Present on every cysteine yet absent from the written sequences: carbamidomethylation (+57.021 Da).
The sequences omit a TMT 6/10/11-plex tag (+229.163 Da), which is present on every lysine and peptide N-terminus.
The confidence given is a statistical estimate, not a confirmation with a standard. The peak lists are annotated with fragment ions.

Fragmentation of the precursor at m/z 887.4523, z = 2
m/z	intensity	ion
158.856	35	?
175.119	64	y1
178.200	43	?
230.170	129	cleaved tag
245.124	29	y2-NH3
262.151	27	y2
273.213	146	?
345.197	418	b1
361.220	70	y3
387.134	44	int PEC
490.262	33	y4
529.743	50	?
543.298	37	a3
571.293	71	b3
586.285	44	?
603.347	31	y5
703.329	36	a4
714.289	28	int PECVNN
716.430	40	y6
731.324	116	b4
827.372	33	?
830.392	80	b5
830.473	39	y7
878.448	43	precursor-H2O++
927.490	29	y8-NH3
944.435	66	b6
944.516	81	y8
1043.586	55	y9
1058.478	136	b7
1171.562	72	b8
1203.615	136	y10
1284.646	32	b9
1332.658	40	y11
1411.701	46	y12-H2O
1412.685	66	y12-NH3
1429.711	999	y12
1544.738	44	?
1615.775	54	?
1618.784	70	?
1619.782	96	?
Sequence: DPECVNNLLEVSR
ID confidence: 99%
Theoretical neutral mass: 1772.8930 Da; Error: -1.7 ppm; Explained intensity: 83%; Backbone bonds with an ion: 12 of 12; From protein: Lysosomal protective protein (Ctsa, P16675); Position in protein: 248-260

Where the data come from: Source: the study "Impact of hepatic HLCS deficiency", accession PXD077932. Species: Mus musculus. Experimental condition: run type: fraction series; material: liver; genotype: Hlcs floxed; time: 24 h fasted; tmt mix: eGFP-injected control and iCre-injected Hlcs liver knockout; fraction: 16. Proteins were cut into peptides with trypsin. Recorded with HCD fragmentation (instrument: Orbitrap Fusion Lumos).